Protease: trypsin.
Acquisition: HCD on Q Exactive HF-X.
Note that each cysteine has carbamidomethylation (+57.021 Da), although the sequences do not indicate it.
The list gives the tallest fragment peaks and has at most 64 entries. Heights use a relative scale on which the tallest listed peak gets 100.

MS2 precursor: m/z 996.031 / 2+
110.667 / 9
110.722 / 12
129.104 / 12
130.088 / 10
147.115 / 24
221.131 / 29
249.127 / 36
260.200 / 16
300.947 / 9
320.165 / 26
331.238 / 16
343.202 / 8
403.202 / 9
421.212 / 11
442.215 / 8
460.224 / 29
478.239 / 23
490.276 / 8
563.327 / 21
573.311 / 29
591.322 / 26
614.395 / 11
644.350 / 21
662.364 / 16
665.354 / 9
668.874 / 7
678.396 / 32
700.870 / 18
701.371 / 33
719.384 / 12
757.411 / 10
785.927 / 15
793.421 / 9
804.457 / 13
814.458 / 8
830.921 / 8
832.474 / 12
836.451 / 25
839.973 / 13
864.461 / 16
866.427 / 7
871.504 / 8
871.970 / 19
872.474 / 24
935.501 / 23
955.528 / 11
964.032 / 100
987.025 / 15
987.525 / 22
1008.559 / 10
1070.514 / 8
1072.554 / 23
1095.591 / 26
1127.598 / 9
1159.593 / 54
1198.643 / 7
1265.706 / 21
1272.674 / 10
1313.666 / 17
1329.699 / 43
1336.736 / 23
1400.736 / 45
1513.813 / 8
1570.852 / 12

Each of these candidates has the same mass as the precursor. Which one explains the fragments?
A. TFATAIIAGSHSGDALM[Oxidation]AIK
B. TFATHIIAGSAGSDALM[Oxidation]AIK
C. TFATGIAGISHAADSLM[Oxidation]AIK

Answer: C
b and y ions with a match: 11 for A, 13 for B and 31 for C.

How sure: 99%
Peak identities: y1-18 at 129.104 | y1-17 at 130.088 | y1 at 147.115 | a2 at 221.131 | b2 at 249.127 | y2 at 260.200 | b3 at 320.165 | y3 at 331.238 | int. ATGI at 343.202 | b4-18 at 403.202 | b4 at 421.212 | b5-18 at 460.224 | b5 at 478.239 | a6 at 563.327 | b6-18 at 573.311 | b6 at 591.322 | y6-64 at 614.395 | b7-18 at 644.350 | b7 at 662.364 | y13^2+ at 665.354 | y14-64^2+ at 668.874 | y6 at 678.396 | y14^2+ at 700.870 | b8-18 at 701.371 | b8 at 719.384 | y15^2+ at 757.411 | y16^2+ at 785.927 | y7 at 793.421 | y17-64^2+ at 804.457 | b9-18 at 814.458 | b17^2+ at 830.921 | b9 at 832.474 | y17^2+ at 836.451 | y18-64^2+ at 839.973 | y8 at 864.461 | b18^2+ at 866.427 | y9-64 at 871.504 | y18^2+ at 871.970 | y18^2+ M+1 at 872.474 | y9 at 935.501 | parent-64^2+ at 964.032 | parent-18^2+ at 987.025 | parent-17^2+ at 987.525 | y10-64 at 1008.559 | y10 at 1072.554 | y11-64 at 1095.591 | b12 at 1127.598 | y11 at 1159.593 | b13 at 1198.643 | y13-64 at 1265.706 | y12 at 1272.674 | b14 at 1313.666 | y13 at 1329.699 | y14-64 at 1336.736 | y14 at 1400.736 | y15 at 1513.813 | y16 at 1570.852